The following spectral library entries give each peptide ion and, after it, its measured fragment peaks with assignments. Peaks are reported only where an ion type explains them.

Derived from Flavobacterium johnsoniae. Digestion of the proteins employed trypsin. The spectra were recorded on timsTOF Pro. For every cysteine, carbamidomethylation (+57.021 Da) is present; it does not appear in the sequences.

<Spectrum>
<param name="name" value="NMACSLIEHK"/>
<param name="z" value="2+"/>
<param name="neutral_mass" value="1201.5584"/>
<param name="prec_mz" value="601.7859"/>
<mz>218.097 229.063 246.090 284.173 317.126 395.204 413.216 477.155 520.224 526.299 592.774 621.369 639.382 659.268 677.278 708.408 726.414 762.363 773.339 790.361 868.437 886.447 919.401 939.467 957.485 1056.468 1088.526 1202.566</mz>
<rel_int>5 2 11 4 12 5 14 3 2 17 2 2 13 4 2 4 37 2 2 2 11 59 2 4 100 2 23 83</rel_int>
<ann>"a2" "b2-NH3" "b2" "y2" "b3" "y3-H2O" "y3" "b4" "b9-NH3 2+" "y4" "precursor-H2O 2+" "y5-H2O" "y5" "b6-H2O" "b6" "y6-H2O" "y6" "a7" "b7-NH3" "b7" "y7-H2O" "y7" "b8" "y8-H2O" "y8" "b9" "y9" "precursor"</ann>
</Spectrum>
Certainty: very high, 99%